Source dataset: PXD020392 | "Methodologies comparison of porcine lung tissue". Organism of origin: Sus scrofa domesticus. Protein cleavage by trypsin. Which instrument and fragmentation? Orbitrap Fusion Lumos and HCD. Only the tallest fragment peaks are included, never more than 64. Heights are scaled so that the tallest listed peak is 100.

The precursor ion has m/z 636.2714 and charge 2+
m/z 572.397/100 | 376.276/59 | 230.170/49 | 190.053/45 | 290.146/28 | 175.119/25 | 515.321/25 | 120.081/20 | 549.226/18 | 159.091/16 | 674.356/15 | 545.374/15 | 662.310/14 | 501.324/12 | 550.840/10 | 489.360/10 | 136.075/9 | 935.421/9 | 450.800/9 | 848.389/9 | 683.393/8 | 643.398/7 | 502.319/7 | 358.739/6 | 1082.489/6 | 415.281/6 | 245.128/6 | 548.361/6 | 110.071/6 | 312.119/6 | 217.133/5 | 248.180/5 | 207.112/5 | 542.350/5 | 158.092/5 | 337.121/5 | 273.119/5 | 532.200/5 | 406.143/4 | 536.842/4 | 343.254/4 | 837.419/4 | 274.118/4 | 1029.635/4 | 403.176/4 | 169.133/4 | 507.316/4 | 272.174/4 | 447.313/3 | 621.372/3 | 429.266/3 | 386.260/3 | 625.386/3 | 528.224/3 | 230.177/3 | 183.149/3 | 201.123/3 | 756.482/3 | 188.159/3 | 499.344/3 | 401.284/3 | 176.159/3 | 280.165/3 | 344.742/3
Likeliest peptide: [+42.0106]-M[+15.9949]FSWLGSDDR
Match probability: 0.99
Mods: acetylation on the N-terminus and oxidation on M1
Error: -0.5 ppm
Cleavages seen: 7 of 9
Observed mass: 1270.528 Da
Residues the ladder does not order: G6-D8
Matched peaks:
| m/z | ion |
|---|---|
| 120.08 | F immonium |
| 158.09 | y1-NH3 |
| 159.09 | W immonium |
| 175.12 | y1 |
| 190.05 | b1 |
| 273.12 | y2-NH3 |
| 290.15 | y2 |
| 337.12 | b2 |
| 406.14 | b3-H2O |
| 532.20 | y5-NH3 |
| 549.23 | y5 |
| 662.31 | y6 |
| 848.39 | y7 |
| 935.42 | y8 |
| 1082.49 | y9 |